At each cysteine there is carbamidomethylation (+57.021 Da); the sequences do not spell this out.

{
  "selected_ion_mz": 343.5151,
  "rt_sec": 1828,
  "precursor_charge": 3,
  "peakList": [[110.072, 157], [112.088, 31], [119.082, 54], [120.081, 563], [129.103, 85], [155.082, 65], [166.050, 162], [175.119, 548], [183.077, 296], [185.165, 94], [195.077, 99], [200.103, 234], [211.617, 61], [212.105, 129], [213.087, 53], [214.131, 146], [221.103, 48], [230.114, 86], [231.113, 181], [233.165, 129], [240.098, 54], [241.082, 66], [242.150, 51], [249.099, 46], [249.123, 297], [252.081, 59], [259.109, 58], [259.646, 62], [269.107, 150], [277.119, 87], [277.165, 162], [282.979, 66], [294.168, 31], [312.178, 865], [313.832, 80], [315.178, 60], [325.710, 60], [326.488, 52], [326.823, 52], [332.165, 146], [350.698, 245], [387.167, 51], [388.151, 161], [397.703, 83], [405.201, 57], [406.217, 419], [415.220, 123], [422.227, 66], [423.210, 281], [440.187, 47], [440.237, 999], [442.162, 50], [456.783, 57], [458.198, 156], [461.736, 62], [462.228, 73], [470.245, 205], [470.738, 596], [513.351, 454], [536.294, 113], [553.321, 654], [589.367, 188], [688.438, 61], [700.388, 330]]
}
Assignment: AQEFLQHR
Reliability: almost certain, 99%
Modified residues: none | Monoisotopic mass: 1027.5199 Da | Intensity explained: 66% | Protein match: Actin-related protein 8 (ACTR8, Q9H981) | Residues: 547-554 | Organism: Homo sapiens | Precursor neutral mass: 1027.523 Da | Order not shown by the fragments: A1-Q2
Fragment annotation:
y3+: 440.237
y2+: 312.178
y4+: 553.321
y7-NH3++: 470.738
F immonium: 120.081
y1+: 175.119
y6-H2O++: 406.217
y5+: 700.388
internal EF-CO: 249.123
b2-NH3+: 183.077
y3-NH3+: 423.210
y5++: 350.698
b2+: 200.103
y7-H2O++: 470.245
y4++: 277.165
H immonium: 110.072
y6++: 415.220
y4-NH3+: 536.294
internal EF: 277.119
y3-H2O+: 422.227
internal EF-H2O: 259.109
internal LQ: 242.150
y2-H2O+: 294.168
R-NH3 immonium: 112.088

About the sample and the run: Organism(s): Homo sapiens. Digest: trypsin. Peptides were fragmented with HCD.